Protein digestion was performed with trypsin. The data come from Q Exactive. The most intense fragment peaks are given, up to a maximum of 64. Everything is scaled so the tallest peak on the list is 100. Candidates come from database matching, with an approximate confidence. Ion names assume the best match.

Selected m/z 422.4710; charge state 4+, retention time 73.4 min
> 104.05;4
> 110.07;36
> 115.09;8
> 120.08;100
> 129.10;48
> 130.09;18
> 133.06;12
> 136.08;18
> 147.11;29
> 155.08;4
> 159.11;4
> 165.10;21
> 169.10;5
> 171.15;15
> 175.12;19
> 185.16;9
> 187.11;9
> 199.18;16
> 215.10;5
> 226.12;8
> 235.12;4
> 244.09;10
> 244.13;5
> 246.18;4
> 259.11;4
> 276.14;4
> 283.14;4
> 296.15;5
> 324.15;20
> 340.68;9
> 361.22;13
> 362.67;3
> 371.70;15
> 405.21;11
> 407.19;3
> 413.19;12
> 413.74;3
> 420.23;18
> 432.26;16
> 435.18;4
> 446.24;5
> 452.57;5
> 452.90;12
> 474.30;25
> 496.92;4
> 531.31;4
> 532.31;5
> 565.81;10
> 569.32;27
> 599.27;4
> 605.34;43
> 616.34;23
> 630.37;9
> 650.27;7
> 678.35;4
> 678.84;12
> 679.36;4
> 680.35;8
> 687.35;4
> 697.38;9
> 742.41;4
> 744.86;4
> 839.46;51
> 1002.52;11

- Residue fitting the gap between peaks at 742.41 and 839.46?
  A gap of 97.05 fits proline (P), residue mass 97.05.

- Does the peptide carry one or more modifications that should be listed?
  The answer is no.

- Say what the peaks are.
  175.12,y1 +R
361.22,y3 +SV
474.30,y4 +L
605.34,y5 +M
742.41,y6 +H
371.70,y6^2
839.46,y7 +P
420.23,y7^2
1002.52,y8 +Y
565.81,y9^2 +K
687.35,y11^2 +QD
744.86,y12^2 +D
496.92,y12^3
678.35,y11-18^2
678.84,y11-17^2
171.15,a2
407.19,internal DKY
104.05,imm M
110.07,imm H
136.08,imm Y

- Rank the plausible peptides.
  {"VVDQDKYPHMLSVR": "confident"}